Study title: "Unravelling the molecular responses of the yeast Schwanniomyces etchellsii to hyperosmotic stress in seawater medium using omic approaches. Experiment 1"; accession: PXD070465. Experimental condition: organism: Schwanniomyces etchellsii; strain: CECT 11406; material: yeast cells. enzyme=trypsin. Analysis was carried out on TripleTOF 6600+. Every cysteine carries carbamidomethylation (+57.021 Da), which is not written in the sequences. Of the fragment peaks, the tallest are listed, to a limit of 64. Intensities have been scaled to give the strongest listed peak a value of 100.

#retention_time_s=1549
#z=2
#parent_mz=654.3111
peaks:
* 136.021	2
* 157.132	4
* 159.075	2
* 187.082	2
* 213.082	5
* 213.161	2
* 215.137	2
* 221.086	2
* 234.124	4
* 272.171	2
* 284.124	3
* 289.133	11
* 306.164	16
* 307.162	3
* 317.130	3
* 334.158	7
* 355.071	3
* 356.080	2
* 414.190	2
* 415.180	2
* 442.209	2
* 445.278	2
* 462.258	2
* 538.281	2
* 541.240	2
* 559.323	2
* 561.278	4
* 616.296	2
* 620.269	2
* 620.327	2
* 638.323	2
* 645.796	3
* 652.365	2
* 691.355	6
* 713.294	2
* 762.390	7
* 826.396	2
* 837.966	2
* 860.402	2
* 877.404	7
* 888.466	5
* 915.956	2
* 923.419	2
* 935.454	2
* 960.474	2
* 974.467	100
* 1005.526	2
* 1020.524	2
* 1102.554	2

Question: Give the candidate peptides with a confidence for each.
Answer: WFPDAASFNPR [0.99]

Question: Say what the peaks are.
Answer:
272.171 y(2)
284.124 internal PDA
306.164 a(2)
334.158 b(2)
561.278 y(10)²⁺
620.327 y(5)
645.796 precursor-NH3²⁺
691.355 y(6)
762.390 y(7)
860.402 y(8)-NH3
877.404 y(8)
974.467 y(9)